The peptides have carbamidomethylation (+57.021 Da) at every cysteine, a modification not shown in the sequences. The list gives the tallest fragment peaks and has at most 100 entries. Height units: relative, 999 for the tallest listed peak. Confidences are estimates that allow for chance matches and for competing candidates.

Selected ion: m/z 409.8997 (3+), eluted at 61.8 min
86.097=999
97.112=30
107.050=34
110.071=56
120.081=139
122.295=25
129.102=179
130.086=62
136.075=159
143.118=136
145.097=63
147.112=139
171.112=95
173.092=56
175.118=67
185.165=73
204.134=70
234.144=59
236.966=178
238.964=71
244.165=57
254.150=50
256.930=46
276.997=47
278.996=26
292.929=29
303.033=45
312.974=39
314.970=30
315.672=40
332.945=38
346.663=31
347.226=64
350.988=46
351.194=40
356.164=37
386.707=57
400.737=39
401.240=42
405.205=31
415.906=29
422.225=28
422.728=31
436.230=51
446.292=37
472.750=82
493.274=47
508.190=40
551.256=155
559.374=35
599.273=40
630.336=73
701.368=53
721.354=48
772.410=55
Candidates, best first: {"LGITAAAHFAAGK": "very high"}
Mods: none; Bond coverage: 9 of 12; From protein: Dipeptide epimerase (BATR1942_04175, A0ABN3Z702); Organism: Bacillus atrophaeus; Stretches of unproven order: L1-G2, F9-A11
Assigned peaks: imm. L/I at 86.097, imm. H at 110.071, imm. F at 120.081, y1-H2O at 129.102, y1-NH3 at 130.086, a2 at 143.118, TA-CO internal at 145.097, y1 at 147.112, b2 at 171.112, TA internal at 173.092, y2 at 204.134, y6^2 at 315.672, y7^2 at 351.194, y8^2 at 386.707, y9^2 at 422.225, y10^2 at 472.750, y5 at 493.274, y6 at 630.336, y7 at 701.368, y8 at 772.410

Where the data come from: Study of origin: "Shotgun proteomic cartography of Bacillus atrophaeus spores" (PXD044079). Origin (species): Bacillus atrophaeus ATCC 9372. The sample: strain: ATCC 9372; material: spores; extract: SDS-PAGE single band, trypsin digest. The protease here was trypsin. The experiment used Q Exactive HF as its mass spectrometer.